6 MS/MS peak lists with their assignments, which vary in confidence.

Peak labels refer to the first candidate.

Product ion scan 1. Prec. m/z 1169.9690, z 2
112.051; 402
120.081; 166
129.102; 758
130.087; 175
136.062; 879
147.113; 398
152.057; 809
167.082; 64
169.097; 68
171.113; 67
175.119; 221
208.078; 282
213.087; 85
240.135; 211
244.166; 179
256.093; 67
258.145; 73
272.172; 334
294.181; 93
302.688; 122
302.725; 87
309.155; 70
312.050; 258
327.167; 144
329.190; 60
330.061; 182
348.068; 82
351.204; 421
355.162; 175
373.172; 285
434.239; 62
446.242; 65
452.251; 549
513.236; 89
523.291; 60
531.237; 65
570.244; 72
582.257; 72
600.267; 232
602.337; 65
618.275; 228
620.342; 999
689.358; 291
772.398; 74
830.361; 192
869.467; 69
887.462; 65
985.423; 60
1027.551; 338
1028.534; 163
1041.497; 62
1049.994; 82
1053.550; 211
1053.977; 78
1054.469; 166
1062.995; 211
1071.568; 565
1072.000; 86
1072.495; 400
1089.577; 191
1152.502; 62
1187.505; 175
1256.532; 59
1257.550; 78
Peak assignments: 120.081 immonium F; 129.102 y1-H2O; 130.087 y1-NH3; 147.113 y1; 169.097 internal-PA; 213.087 internal-PD; 240.135 b2-H2O; 258.145 b2; 294.181 y2; 327.167 internal-PATG; 351.204 y3; 355.162 b3-H2O; 373.172 b3; 434.239 y4-H2O; 452.251 y4; 513.236 b5-H2O; 523.291 y5; 531.237 b5; 570.244 internal-PDELD; 600.267 b6-H2O; 602.337 y6-H2O; 618.275 b6; 620.342 y6; 689.358 y7-H3PO4; 830.361 b8; 887.462 y9-H3PO4; 1054.469 b10-H2O; 1072.495 b10; 1187.505 b11; 1256.532 b12-H3PO4
Peptide call: KEDGTSPDELDS[Phospho]PTS[Phospho]PATGFK, 95%
Matched intensity: 51% | Protein's organism: Neurospora crassa | Order taken from the database: K1-E2, G4-T5, P7-D8, E9-L10, S12-S15

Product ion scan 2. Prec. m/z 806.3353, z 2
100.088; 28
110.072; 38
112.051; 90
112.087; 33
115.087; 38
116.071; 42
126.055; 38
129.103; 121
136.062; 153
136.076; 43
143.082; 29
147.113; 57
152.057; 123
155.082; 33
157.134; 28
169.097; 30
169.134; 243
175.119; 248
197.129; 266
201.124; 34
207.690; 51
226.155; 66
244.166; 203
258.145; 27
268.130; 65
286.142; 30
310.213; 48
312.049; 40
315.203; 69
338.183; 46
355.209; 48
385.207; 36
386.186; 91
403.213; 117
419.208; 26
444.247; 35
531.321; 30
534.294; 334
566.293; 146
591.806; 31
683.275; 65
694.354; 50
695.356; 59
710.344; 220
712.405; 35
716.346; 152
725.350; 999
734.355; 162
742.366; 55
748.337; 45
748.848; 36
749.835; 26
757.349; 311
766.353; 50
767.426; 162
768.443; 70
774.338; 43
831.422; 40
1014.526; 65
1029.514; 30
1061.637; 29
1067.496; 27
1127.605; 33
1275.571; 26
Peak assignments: 112.087 immonium R-NH3; 175.119 y1; 386.186 y3-NH3; 403.213 y3; 534.294 y10-CH4SO^2+; 566.293 y10^2+; 683.275 b7-H3PO4; 757.349 precursor-H3PO4^2+; 767.426 y7-CH4SO; 774.338 precursor-CH4SO^2+; 831.422 y7
Peptide call: [Gln->pyro-Glu]-QSS[Phospho]DSGRPM[Oxidation]AIPMR, 70% or [Gln->pyro-Glu]-QS[Phospho]SDSGRPM[Oxidation]AIPMR, 20%
These differ only in where the modification sits.
Protein's organism: Neurospora crassa

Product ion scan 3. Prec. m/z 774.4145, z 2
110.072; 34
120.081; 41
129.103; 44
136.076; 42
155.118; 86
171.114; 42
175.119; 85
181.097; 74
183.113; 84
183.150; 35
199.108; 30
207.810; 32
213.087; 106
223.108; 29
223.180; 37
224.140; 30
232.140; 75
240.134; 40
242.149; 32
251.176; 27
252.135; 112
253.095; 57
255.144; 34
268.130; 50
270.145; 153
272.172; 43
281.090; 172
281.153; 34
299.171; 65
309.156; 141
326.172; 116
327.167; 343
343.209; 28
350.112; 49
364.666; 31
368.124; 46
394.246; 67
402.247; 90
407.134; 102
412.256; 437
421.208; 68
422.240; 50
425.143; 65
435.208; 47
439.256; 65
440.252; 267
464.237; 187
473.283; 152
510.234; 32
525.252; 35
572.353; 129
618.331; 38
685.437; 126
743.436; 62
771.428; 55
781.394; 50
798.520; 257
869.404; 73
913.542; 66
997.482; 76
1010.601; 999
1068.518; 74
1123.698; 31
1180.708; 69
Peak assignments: 171.114 internal-GL; 175.119 y1; 183.113 b2-H3PO4; 213.087 internal-PD; 232.140 y2; 242.149 internal-AGI; 253.095 a2; 270.145 b3-H3PO4; 281.090 b2; 299.171 internal-AGIG; 326.172 internal-LPD; 327.167 b4-H3PO4; 350.112 b3-H2O; 368.124 b3; 402.247 y4; 407.134 b4-H2O; 425.143 b4; 439.256 internal-LPDI; 440.252 b5-H3PO4; 473.283 y5; 572.353 y6; 685.437 y7; 798.520 y8; 913.542 y9; 1010.601 y10; 1180.708 y12
Peptide call: S[Phospho]LSGLPDILVAGIGR, 99%
Matched intensity: 61% | Protein's organism: Neurospora crassa | Order taken from the database: S1-L2, G12-I13

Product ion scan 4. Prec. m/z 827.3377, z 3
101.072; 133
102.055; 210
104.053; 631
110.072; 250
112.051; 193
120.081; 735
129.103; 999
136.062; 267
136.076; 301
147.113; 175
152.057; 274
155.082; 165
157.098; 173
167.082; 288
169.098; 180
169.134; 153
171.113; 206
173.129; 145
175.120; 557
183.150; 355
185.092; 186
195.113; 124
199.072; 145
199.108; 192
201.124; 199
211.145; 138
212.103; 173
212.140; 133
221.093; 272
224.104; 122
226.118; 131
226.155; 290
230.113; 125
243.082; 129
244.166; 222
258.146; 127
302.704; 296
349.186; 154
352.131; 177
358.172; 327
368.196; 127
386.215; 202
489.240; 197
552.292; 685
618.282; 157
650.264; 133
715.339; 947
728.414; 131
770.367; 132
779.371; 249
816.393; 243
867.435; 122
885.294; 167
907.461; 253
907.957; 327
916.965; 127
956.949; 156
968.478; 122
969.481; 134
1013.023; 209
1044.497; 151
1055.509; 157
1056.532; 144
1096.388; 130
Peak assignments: 102.055 a1; 104.053 immonium M; 110.072 immonium H; 175.120 y1; 243.082 b2-H2O; 358.172 y6^2+; 489.240 y4; 618.282 y5; 715.339 y6; 816.393 y7; 885.294 b8-H3PO4; 1044.497 y9; 1096.388 b10-H3PO4
Peptide call: [Acetyl]-SMSDSHES[Phospho]PNLEDLTPEEANR, 65% or [Acetyl]-SMSDS[Phospho]HESPNLEDLTPEEANR, 10% or [Acetyl]-SMS[Phospho]DSHESPNLEDLTPEEANR, 5% or [Acetyl]-S[Phospho]MSDSHESPNLEDLTPEEANR, 5%
These differ only in where the modification sits.
Protein's organism: Neurospora crassa

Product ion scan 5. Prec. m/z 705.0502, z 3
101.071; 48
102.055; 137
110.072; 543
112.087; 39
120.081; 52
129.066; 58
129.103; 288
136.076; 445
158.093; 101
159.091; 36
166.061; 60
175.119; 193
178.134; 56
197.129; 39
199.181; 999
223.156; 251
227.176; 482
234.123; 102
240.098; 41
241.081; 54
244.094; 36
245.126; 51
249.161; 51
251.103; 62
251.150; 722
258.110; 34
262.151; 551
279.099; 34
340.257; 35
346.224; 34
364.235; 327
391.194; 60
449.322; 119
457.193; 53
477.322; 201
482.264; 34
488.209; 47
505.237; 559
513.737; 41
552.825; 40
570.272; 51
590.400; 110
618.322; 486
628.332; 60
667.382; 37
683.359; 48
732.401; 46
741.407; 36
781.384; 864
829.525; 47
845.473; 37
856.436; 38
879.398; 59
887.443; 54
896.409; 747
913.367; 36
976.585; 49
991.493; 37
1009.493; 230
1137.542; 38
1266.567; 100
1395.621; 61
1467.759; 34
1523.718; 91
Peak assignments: 101.071 immonium Q; 102.055 immonium E; 110.072 immonium H; 112.087 immonium R-NH3; 136.076 immonium Y; 158.093 y1-NH3; 175.119 y1; 199.181 a2; 223.156 internal-LH-CO; 227.176 b2; 240.098 internal-EQ-H2O; 244.094 internal-NE; 245.126 y2-NH3; 251.103 internal-DY-CO; 251.150 internal-LH; 258.110 internal-EQ; 262.151 y2; 279.099 internal-DY; 340.257 b3; 364.235 internal-ILH; 391.194 y3; 449.322 a4; 477.322 b4; 488.209 y4-NH3; 505.237 y4; 552.825 b9^2+; 590.400 b5; 618.322 y5; 781.384 y6; 829.525 b7-H2O; 887.443 y14^2+; 896.409 y7; 976.585 b8; 991.493 y8-H2O; 1009.493 y8; 1137.542 y9; 1395.621 y11; 1523.718 y12
Peptide call: IILHLKEEQLDYLNESR, 99%
Matched intensity: 85% | Protein's organism: Neurospora crassa | Order taken from the database: none

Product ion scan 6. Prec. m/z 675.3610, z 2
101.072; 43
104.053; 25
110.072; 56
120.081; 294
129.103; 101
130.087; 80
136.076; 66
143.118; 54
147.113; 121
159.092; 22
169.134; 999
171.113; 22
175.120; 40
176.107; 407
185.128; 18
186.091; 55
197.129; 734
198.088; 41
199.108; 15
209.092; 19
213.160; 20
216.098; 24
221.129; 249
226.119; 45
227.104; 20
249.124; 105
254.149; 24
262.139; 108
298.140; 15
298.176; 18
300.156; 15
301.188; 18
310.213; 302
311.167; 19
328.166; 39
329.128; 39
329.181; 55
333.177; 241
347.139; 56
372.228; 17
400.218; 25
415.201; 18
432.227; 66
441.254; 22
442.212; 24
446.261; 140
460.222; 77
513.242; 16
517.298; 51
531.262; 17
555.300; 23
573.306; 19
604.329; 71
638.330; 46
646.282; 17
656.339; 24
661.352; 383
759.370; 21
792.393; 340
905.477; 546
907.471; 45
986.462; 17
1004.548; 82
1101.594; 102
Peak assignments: 104.053 immonium M; 120.081 immonium F; 129.103 y1-H2O; 130.087 y1-NH3; 147.113 y1; 169.134 internal-PV-CO; 171.113 internal-TP-CO; 185.128 internal-AI; 197.129 internal-PV; 198.088 internal-GSA-H2O; 199.108 internal-TP; 213.160 internal-VL; 216.098 internal-GSA; 221.129 a2; 249.124 b2; 262.139 y2; 298.176 internal-TPV; 300.156 internal-IAD; 310.213 internal-PVL; 328.166 b3-H2O; 329.181 internal-GSAI; 333.177 y3; 347.139 internal-MGSA; 441.254 internal-PVLM; 446.261 y4; 517.298 y5; 604.329 y6; 661.352 y7; 792.393 y8; 905.477 y9; 1004.548 y10; 1101.594 y11
Peptide call: FTPVLMGSAIADK, 99%
Matched intensity: 79% | Protein's organism: Neurospora crassa | Order taken from the database: F1-T2

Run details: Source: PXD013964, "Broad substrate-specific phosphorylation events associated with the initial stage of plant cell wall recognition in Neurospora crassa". In terms of species, the sample is from Neurospora crassa. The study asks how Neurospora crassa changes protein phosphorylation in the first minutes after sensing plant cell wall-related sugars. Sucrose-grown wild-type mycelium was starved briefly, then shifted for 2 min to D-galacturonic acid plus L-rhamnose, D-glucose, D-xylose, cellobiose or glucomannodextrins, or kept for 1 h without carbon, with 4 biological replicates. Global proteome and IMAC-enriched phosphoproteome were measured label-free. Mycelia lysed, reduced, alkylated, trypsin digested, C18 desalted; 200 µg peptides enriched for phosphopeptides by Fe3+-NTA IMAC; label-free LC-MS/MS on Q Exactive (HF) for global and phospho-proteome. Enzymatic digestion was performed using trypsin.